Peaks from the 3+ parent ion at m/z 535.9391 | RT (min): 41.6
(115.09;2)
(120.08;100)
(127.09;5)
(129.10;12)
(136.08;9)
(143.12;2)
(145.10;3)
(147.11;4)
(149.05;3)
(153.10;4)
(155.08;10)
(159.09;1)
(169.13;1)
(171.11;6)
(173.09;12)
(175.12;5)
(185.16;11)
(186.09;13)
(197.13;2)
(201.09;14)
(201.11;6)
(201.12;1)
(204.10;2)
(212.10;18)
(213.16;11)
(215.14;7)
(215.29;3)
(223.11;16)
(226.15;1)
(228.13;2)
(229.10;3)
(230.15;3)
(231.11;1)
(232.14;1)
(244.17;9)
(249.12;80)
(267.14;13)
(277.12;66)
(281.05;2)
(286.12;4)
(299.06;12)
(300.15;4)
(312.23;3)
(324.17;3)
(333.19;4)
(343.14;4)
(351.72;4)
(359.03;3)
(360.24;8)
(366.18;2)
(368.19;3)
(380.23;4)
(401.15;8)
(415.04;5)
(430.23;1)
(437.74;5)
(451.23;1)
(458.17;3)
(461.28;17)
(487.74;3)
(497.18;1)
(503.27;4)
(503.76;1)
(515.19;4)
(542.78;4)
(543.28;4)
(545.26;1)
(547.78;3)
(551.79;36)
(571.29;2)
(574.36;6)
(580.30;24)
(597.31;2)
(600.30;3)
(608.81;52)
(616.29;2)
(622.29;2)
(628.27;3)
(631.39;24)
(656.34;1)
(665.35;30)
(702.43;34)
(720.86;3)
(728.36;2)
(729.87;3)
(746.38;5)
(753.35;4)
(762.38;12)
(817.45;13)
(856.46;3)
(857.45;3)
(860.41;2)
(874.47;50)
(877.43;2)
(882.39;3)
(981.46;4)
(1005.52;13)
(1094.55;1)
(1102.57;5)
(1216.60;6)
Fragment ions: 147.11 y1 +K; 360.24 y3 +GR; 461.28 y4 +T; 631.39 y6 +GL; 702.43 y7 +A; 351.72 y7 2+; 817.45 y8 +D; 874.47 y9 +G; 437.74 y9 2+; 1005.52 y10 +M; 503.27 y10 2+; 1102.57 y11 +P; 551.79 y11 2+; 580.30 y12 2+ +G; 1216.60 y13 +G; 608.81 y13 2+; 665.35 y14 2+ +I; 729.87 y15 2+ +E; 277.12 b2 +FE; 129.10 y1-H2O; 856.46 y9-H2O; 857.45 y9-NH3; 542.78 y11-H2O 2+; 571.29 y12-H2O 2+; 656.34 y14-H2O 2+; 720.86 y15-H2O 2+; 249.12 a2; 127.09 internal GP-CO; 143.12 internal IG-CO; 155.08 internal GP; 171.11 internal IG; 197.13 internal LT-H2O; 201.11 internal PM-CO; 212.10 internal GGP; 215.14 internal LT; 228.13 internal IGG; 229.10 internal PM; 286.12 internal GPM; 343.14 internal GGPM; 401.15 internal PMGD; 120.08 immonium F
Best candidate: FEIGGPMGDAGLTGRK [99%]
Modified residues: none
Chemical formula: C69H112N20O22S
Monoisotopic mass: 1604.7981 Da
Mass error: -1.6 ppm
Share of listed intensity explained: 72%
Protein match: S-adenosylmethionine synthase (metK, Q0RF87)
Location: 244-259
Taxon: Frankia alni
Order not shown by the fragments: G11-L12, G14-R15
Probable co-eluting peptide: AEVLVLVEHADGEPK (3+, m/z 535.95): 201.09 b2; 244.17 y2; 300.15 b3; 430.23 y4; 545.26 y5; 616.29 y6; 753.35 y7; 981.46 y9; 1094.55 y10

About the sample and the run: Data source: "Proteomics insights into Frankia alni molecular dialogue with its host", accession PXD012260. The sample was sourced from Frankia alni ACN14a. Sample details: strain: ACN14a. Protein digestion was performed with trypsin. Source instrument: Q Exactive.